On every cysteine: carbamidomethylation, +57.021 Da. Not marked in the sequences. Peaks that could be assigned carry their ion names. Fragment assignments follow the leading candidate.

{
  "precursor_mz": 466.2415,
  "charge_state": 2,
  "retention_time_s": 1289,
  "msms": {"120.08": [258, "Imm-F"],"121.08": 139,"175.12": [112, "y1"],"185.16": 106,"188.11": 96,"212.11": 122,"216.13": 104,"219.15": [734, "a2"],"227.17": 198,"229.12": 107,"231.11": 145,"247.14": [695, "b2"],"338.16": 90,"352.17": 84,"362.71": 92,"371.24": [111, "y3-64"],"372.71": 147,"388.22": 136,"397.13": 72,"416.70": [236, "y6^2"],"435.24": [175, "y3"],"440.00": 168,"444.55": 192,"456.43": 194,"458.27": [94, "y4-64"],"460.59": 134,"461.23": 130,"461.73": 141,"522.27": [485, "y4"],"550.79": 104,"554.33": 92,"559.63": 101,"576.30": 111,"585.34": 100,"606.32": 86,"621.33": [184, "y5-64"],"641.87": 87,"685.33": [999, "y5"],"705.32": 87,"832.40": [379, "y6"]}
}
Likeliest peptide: VFYSLM(ox)R
Certainty: 90%
Elemental formula: C43H66N10O11S
Calculated monoisotopic mass: 930.4633 Da
Matched intensity: 57%
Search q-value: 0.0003
Protein's organism: Homo sapiens
Observed mass: 930.468 Da
Residues the ladder does not order: L5-M6

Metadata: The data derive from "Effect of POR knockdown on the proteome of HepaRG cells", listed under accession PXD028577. The analysed material came from Homo sapiens. The sample: strain: HepaRG; material: differentiated HepaRG cells; genotype: vector control. enzyme=trypsin. Spectra from 6550 iFunnel Q-TOF LC/MS.